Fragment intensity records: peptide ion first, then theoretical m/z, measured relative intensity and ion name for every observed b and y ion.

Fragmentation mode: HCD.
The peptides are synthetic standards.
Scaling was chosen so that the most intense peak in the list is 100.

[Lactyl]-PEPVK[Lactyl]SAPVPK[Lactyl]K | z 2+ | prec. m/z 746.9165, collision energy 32
147.1128	28	y1
170.0812	24	b1
299.1237	13	b2
347.2289	100	y2
396.1765	3	b3
427.2187	5	b7²⁺
444.2816	53	y3
495.2449	3	b4
499.7977	1	y8²⁺
543.3501	1	y4
549.3319	1	y9²⁺
597.8583	18	y10²⁺
640.4028	11	y5
662.3796	1	y11²⁺
695.3610	7	b5
711.4399	5	y6
782.3931	1	b6
798.4720	9	y7
950.4829	1	b8
998.5881	5	y8
1097.6565	1	y9
1146.6041	1	b10
1194.7092	9	y10
1323.7518	1	y11

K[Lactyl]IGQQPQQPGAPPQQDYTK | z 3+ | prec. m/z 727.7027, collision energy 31
147.1128	8	y1
248.1605	7	y2
314.2074	21	b2
362.7030	6	b6²⁺
411.2238	4	y3
426.7323	11	b7²⁺
440.2140	15	y7²⁺
488.7404	77	y8²⁺
490.7616	5	b8²⁺
499.2875	13	b4
524.2589	3	y9²⁺
526.2507	3	y4
567.7988	1	b10²⁺
601.2960	18	y11²⁺
627.3461	74	b5
654.3093	6	y5
665.3253	2	y12²⁺
700.3701	1	b13²⁺
724.3988	5	b6
777.8810	4	y14²⁺
782.3679	3	y6
852.4574	18	b7
879.4207	27	y7
976.4734	100	y8
980.5160	16	b8
990.9923	1	y18²⁺
1047.5105	6	y9
1104.5320	6	y10
1134.5902	1	b10
1201.5848	67	y11
1205.6273	2	b11

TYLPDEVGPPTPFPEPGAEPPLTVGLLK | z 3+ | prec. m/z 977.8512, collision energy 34
147.1128	23	y1
187.1441	9	y3²⁺
260.1969	14	y2
265.1183	32	b2
420.7813	8	y8²⁺
430.3024	15	y4
469.3077	12	y9²⁺
529.3708	5	y5
630.4185	7	y6
646.3846	13	y13²⁺
719.3246	6	b6
818.3931	5	b7
840.5553	9	y8
937.6081	100	y9
1066.6506	7	y10
1194.7092	6	y12
1291.7620	30	y13
1517.8574	8	y15

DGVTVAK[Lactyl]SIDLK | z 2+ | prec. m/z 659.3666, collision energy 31
147.1128	18	y1
173.0557	13	b2
260.1969	22	y2
272.1241	27	b3
373.1718	31	b4
375.2238	20	y3
423.7502	5	y7²⁺
473.2844	1	y8²⁺
488.3079	9	y4
523.8082	1	y9²⁺
543.2773	3	b6
573.3425	1	y10²⁺
575.3399	27	y5
743.3934	1	b7
775.4560	24	y6
830.4254	1	b8
846.4931	100	y7
945.5615	36	y8
1046.6093	58	y9
1145.6776	1	y10

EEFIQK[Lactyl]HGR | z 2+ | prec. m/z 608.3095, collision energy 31
175.1190	50	y1
232.1404	38	y2
259.0925	70	b2
349.1906	13	y5²⁺
369.1993	47	y3
405.7327	13	y6²⁺
406.1609	45	b3
479.2669	29	y7²⁺
519.2449	8	b4
543.7881	7	y8²⁺
569.3154	51	y4
697.3740	100	y5
810.4581	35	y6
957.5265	24	y7
1086.5691	1	y8